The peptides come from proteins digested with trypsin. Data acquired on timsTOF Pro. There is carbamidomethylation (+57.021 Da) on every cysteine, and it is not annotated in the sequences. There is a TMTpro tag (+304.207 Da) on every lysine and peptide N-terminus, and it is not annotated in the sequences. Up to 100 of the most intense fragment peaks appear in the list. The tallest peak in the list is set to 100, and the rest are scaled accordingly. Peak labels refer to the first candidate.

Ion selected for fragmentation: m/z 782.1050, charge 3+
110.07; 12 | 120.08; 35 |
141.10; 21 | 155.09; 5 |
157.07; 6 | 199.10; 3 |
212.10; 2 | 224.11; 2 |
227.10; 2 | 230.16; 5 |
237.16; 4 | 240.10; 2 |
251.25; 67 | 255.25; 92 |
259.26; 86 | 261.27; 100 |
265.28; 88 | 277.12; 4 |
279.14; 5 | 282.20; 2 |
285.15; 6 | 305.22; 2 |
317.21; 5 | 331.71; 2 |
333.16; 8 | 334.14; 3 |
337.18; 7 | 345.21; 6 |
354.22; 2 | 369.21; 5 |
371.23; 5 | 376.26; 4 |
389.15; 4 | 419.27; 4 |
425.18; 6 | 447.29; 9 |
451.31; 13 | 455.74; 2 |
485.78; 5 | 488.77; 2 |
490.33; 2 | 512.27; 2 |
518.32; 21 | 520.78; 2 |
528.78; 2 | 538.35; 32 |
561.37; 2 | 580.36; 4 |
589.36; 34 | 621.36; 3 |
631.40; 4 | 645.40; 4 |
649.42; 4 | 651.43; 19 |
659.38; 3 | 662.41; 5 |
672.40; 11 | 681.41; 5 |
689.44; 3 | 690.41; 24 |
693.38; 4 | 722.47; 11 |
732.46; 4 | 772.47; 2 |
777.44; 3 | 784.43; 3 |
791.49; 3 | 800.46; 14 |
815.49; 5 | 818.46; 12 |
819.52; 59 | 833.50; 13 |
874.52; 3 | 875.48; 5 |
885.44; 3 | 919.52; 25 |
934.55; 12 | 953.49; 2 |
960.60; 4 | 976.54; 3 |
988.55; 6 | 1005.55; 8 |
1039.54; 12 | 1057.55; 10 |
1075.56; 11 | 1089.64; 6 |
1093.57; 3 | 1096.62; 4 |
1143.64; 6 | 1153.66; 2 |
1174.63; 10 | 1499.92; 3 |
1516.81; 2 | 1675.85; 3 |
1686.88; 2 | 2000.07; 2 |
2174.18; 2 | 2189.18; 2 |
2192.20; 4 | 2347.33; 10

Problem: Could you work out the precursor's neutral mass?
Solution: That works out to 2343.293 Da: (m/z − 1.00728) × 3.

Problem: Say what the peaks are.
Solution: 120.08 = imm F; 317.21 = y3-H2O++; 369.21 = internal PAIS; 376.26 = b1; 447.29 = b2; 451.31 = y1; 490.33 = a3; 518.32 = b3; 538.35 = y2; 561.37 = a4; 589.36 = b4; 651.43 = y3; 662.41 = a5; 672.40 = b5-H2O; 690.41 = b5; 722.47 = y4; 800.46 = b6-H2O; 818.46 = b6; 819.52 = y5; 919.52 = b7; 934.55 = y6; 988.55 = b8-H2O; 1075.56 = b9-H2O; 1093.57 = b9; 1174.63 = b10-H2O; 1675.85 = b15-H2O

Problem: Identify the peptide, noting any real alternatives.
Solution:
- AAAATQTSSVFADPAISK (prob. 99%)

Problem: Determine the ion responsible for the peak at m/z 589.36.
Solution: m/z 589.36 corresponds to b4, i.e. the first 4 residues (AAAA), charge 1+.